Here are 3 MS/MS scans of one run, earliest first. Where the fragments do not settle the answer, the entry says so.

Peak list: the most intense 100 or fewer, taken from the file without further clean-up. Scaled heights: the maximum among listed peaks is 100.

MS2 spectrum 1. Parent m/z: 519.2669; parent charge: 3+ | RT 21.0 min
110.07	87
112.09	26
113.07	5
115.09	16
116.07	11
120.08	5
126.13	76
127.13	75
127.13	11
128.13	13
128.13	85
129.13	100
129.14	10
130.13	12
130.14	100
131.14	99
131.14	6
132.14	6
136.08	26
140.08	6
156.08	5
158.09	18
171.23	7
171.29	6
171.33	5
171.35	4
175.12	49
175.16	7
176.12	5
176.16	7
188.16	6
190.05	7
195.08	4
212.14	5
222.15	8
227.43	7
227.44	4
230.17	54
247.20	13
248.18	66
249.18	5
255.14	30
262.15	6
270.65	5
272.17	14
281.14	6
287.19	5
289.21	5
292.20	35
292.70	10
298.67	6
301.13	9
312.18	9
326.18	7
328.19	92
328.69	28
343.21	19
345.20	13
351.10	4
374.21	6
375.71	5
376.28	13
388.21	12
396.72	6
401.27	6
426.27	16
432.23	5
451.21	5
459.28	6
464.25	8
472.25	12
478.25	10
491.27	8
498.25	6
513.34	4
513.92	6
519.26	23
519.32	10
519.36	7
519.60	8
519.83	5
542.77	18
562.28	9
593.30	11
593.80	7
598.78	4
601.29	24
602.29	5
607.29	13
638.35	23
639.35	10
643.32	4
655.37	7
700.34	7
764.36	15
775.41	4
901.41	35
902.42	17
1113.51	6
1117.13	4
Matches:
1) (+229.16)-GRPDHYEEAPR (confidence 99%)
Mass error: +3.0 ppm | Bond coverage: 9 of 10 | Measured neutral mass: 1554.779 Da | Termini: one end was not made by the enzyme
Ions assigned:
| m/z | ion |
|---|---|
| 110.07 | immonium H |
| 112.09 | immonium R-NH3 |
| 126.13 | reporter ion |
| 127.13 | reporter ion |
| 127.13 | reporter ion |
| 128.13 | reporter ion |
| 128.13 | reporter ion |
| 129.13 | reporter ion |
| 129.14 | reporter ion |
| 130.13 | reporter ion |
| 130.14 | reporter ion |
| 131.14 | reporter ion |
| 131.14 | reporter ion |
| 132.14 | reporter ion 13C |
| 136.08 | immonium Y |
| 158.09 | y1-NH3 |
| 175.12 | y1 |
| 176.12 | y1 13C |
| 222.15 | b2++ |
| 230.17 | whole tag |
| 255.14 | y2-NH3 |
| 272.17 | y2 |
| 287.19 | b1 |
| 301.13 | internal-HY |
| 326.18 | y3-NH3 |
| 328.19 | b4++ |
| 328.69 | b4++ 13C |
| 343.21 | y3 |
| 388.21 | b5-NH3++ |
| 396.72 | b5++ |
| 426.27 | b2-NH3 |
| 451.21 | y7++ |
| 472.25 | y4 |
| 478.25 | b6++ |
| 542.77 | b7++ |
| 598.78 | b8-NH3++ |
| 601.29 | y5 |
| 602.29 | y5 13C |
| 607.29 | b8++ |
| 638.35 | b4-NH3 |
| 639.35 | b4-NH3 13C |
| 655.37 | b4 |
| 764.36 | y6 |
| 775.41 | b5-NH3 |
| 901.41 | y7 |
| 902.42 | y7 13C |
| 1113.51 | y9 |

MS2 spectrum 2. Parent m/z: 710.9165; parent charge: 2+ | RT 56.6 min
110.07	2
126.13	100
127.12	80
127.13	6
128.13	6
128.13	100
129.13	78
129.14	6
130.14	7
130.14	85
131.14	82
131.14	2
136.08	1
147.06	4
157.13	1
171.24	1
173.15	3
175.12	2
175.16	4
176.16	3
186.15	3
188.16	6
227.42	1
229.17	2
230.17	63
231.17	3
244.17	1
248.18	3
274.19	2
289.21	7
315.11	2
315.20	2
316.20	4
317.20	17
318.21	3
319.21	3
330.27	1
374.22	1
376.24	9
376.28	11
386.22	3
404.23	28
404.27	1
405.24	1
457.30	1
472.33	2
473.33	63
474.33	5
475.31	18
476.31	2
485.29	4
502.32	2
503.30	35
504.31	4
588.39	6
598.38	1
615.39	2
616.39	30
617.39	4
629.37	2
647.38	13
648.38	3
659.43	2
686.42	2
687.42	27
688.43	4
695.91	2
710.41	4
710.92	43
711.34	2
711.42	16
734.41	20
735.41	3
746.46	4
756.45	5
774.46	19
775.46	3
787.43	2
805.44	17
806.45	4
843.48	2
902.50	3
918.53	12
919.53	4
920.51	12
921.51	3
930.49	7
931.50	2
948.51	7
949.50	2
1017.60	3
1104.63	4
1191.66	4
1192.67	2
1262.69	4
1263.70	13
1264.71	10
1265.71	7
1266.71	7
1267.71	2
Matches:
1) [+229.1629]-SSVLASC[+71.0371]PK[+229.1629] (confidence 90%)
Measured neutral mass: 1419.818 Da
Ions assigned:
| m/z | ion |
|---|---|
| 126.13 | reporter ion |
| 127.12 | reporter ion |
| 127.13 | reporter ion |
| 128.13 | reporter ion |
| 128.13 | reporter ion |
| 129.13 | reporter ion |
| 129.14 | reporter ion |
| 130.14 | reporter ion |
| 130.14 | reporter ion |
| 131.14 | reporter ion |
| 131.14 | reporter ion |
| 230.17 | whole tag |
| 231.17 | whole tag 13C |
| 289.21 | a1 |
| 317.20 | b1 |
| 376.24 | a2 |
| 376.28 | y1 |
| 386.22 | b2-H2O |
| 404.23 | b2 |
| 405.24 | b2 13C |
| 473.33 | y2 |
| 474.33 | y2 13C |
| 475.31 | a3 |
| 476.31 | a3 13C |
| 485.29 | b3-H2O |
| 503.30 | b3 |
| 504.31 | b3 13C |
| 588.39 | a4 |
| 598.38 | b4-H2O |
| 616.39 | b4 |
| 617.39 | b4 13C |
| 629.37 | y3-H2O |
| 647.38 | y3 |
| 648.38 | y3 13C |
| 659.43 | a5 |
| 687.42 | b5 |
| 688.43 | b5 13C |
| 710.92 | parent++ |
| 711.42 | parent++ 13C |
| 734.41 | y4 |
| 735.41 | y4 13C |
| 746.46 | a6 |
| 756.45 | b6-H2O |
| 774.46 | b6 |
| 775.46 | b6 13C |
| 787.43 | y5-H2O |
| 805.44 | y5 |
| 806.45 | y5 13C |
| 918.53 | y6 |
| 919.53 | y6 13C |
| 920.51 | a7 |
| 921.51 | a7 13C |
| 930.49 | b7-H2O |
| 931.50 | b7-H2O 13C |
| 948.51 | b7 |
| 949.50 | b7 13C |
| 1017.60 | y7 |
| 1104.63 | y8 |

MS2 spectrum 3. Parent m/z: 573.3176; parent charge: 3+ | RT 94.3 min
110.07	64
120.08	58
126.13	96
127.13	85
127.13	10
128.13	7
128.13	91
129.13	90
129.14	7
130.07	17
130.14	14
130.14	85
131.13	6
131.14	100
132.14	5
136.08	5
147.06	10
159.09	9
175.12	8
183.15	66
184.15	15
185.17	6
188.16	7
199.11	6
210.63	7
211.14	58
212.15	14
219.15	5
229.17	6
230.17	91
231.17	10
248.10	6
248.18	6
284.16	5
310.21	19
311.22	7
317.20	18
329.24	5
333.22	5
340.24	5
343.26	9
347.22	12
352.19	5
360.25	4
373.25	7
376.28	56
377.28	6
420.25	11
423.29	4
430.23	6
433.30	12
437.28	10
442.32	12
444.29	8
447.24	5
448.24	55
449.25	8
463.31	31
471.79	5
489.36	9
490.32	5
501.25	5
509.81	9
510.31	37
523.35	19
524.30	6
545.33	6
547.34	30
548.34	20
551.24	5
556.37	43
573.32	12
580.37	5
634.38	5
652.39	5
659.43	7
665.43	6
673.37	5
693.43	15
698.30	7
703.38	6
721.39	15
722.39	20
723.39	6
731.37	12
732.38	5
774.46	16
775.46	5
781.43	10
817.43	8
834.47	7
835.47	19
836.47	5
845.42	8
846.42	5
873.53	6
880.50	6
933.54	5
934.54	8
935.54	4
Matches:
1) (+229.16)-SMPWNVDT(-18.01)LSK(+229.16) (confidence 80%)
2) (+229.16)-SMPWNVD(-18.01)TLSK(+229.16) (confidence 10%)
The doubt is over which residue is modified.
Measured neutral mass: 1716.931 Da
Ions assigned for the leading candidate:
| m/z | ion |
|---|---|
| 126.13 | reporter ion |
| 127.13 | reporter ion |
| 127.13 | reporter ion |
| 128.13 | reporter ion |
| 128.13 | reporter ion |
| 129.13 | reporter ion |
| 129.14 | reporter ion |
| 130.14 | reporter ion |
| 130.14 | reporter ion |
| 131.13 | reporter ion |
| 131.14 | reporter ion |
| 132.14 | reporter ion 13C |
| 159.09 | immonium W |
| 230.17 | whole tag |
| 231.17 | whole tag 13C |
| 284.16 | internal-T(-18.01)LS |
| 317.20 | b1 |
| 376.28 | y1 |
| 377.28 | y1 13C |
| 420.25 | a2 |
| 430.23 | b2-H2O |
| 448.24 | b2 |
| 449.25 | b2 13C |
| 463.31 | y2 |
| 659.43 | y4 |
| 703.38 | a4 |
| 731.37 | b4 |
| 732.38 | b4 13C |
| 774.46 | y5 |
| 775.46 | y5 13C |
| 817.43 | a5 |
| 845.42 | b5 |
| 846.42 | b5 13C |
| 873.53 | y6 |

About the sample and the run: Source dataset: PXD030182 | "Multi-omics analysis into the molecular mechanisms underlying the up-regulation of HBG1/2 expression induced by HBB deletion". Material from Homo sapiens was analysed. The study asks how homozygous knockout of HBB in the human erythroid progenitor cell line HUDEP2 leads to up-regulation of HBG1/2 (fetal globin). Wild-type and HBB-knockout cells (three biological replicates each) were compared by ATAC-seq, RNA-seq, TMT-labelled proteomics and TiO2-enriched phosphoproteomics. FASP trypsin digestion, 6-plex TMT labelling, HPLC peptide fractionation, TiO2 phosphopeptide enrichment; nano-LC (EASY-nLC 1000) C18 gradient with formic acid/acetonitrile, Orbitrap Exploris 480, DDA top-15 HCD. Sample details: strain: HUDEP2; material: cells; mixed conditions: wild type and HBB knockout. The protease here was trypsin. Fragmented by HCD.